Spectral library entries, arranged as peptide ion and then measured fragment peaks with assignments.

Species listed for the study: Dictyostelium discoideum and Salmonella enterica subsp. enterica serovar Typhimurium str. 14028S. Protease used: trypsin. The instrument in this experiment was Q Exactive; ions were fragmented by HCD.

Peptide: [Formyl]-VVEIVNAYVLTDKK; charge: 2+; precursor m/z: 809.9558
102.055 <9>(imm E) 120.081 <10> 129.102 <9>(y1-H2O) 130.086 <2>(y1-NH3) 136.075 <11>(imm Y) 147.113 <8>(y1) 175.118 <2> 183.149 <2>
185.164 <2>(internal IV-CO) 197.128 <2>(internal LT-H2O) 199.143 <5>(a2) 199.180 <2> 201.123 <2>(internal VE-CO) 213.158 <2>(internal IV) 214.119 <2>(internal VN) 215.138 <8>(internal LT)
227.138 <55>(b2) 227.175 <4> 228.138 <2> 229.117 <16>(internal VE) 234.142 <2> 243.108 <5> 243.132 <2>(internal EI) 245.127 <2>
263.138 <2>(internal YV) 275.207 <13>(y2) 285.154 <2>(internal VNA) 328.184 <4>(a3) 342.201 <2>(internal VEI) 345.174 <2>(internal TDK) 349.149 <4>(internal NAY) 356.180 <100>(b3)
390.234 <5>(y3) 417.217 <4> 441.267 <5>(a4) 448.218 <2>(internal VNAY) 469.264 <35>(b4) 491.281 <12>(y4) 532.243 <2> 561.297 <2>
568.330 <7>(b5) 575.822 <2>(y10++) 604.365 <14>(y5) 645.324 <2> 696.895 <4>(y12++) 703.428 <7>(y6) 742.442 <5> 746.422 <2>(y13++)
753.408 <11>(b7) 773.381 <2> 843.474 <2> 866.491 <13>(y7) 876.442 <2> 886.466 <2> 937.535 <14>(y8) 938.525 <4>
999.539 <2> 1000.538 <2> 1034.539 <6>(y9-NH3) 1051.575 <35>(y9) 1133.617 <7>(y10-NH3) 1150.643 <41>(y10) 1263.715 <12>(y11) 1392.761 <5>(y12)
Reliability: 0.90

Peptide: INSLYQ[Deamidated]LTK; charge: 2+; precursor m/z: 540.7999
102.055 <7> 110.071 <16> 111.044 <6> 120.080 <100> 127.086 <6> 129.054 <8> 129.102 <25>(y1-H2O) 130.086 <10>(y1-NH3)
136.075 <34>(imm Y) 141.102 <6> 143.117 <12> 147.065 <3> 147.112 <24>(y1) 169.096 <3> 169.133 <4> 171.113 <5>
173.128 <9> 175.119 <9> 183.112 <12> 187.071 <3> 187.107 <5> 187.144 <4> 191.117 <31> 197.128 <4>
199.180 <4> 200.138 <9>(a2) 201.122 <9> 202.081 <7> 204.134 <5> 211.107 <10>(b2-NH3) 215.138 <4> 219.112 <11>
228.133 <18>(b2) 243.133 <4> 245.076 <7> 248.159 <8>(y2) 272.161 <7> 293.111 <8> 297.154 <5>(b3-H2O) 315.165 <10>(b3)
319.195 <8> 329.182 <6> 334.138 <6> 358.159 <5> 361.243 <13>(y3) 383.226 <9> 390.234 <10> 406.195 <5>(internal LYQ[Deamidated])
414.267 <5> 442.263 <8> 490.286 <8>(y4) 493.226 <5>(internal SLYQ[Deamidated]) 503.317 <4> 617.399 <5> 653.348 <26>(y5) 746.452 <4>
766.432 <9>(y6) 853.460 <30>(y7) 860.460 <5> 861.468 <18> 932.501 <12> 949.487 <5>(y8-H2O) 950.477 <8>(y8-NH3) 967.496 <20>
Reliability: 0.99